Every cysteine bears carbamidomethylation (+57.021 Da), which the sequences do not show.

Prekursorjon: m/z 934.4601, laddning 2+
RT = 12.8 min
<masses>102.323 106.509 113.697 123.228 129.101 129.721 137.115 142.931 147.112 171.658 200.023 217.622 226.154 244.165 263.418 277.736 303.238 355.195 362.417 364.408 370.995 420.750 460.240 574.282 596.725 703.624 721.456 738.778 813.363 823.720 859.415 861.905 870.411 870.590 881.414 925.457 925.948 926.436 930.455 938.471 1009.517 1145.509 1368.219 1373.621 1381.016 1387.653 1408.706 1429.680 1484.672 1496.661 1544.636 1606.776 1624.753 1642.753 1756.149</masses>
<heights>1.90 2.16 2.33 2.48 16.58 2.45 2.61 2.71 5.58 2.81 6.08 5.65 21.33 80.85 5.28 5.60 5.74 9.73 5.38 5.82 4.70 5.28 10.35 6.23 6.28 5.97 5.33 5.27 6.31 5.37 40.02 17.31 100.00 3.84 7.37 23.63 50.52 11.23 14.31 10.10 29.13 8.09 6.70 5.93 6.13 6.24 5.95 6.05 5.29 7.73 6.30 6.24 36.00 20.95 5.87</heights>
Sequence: KPPTANNSQAPSTNSEPK - near certain, 99%
Elemental formula: C77H126N24O30 | Calculated monoisotopic mass: 1866.9072 Da | Precursor mass error: -0.8 ppm | Intensity explained: 74% | Bonds covered: 9 of 17
Assignments:
129.101 y1-H2O
147.112 y1
226.154 b2
244.165 y2
355.195 y3-H2O
460.240 y4
574.282 y5
813.363 y16-NH3++
859.415 y8
861.905 y17-NH3++
870.411 y17++
925.457 p-H2O++
925.948 p-NH3++
930.455 y9
938.471 b9
1009.517 b10
1373.621 y13
1408.706 b14
1606.776 b16-H2O
1624.753 b16
1642.753 y16

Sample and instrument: Recorded for this sample: run type: standard. Spectra were acquired by HCD fragmentation. The peptides are synthetic standards.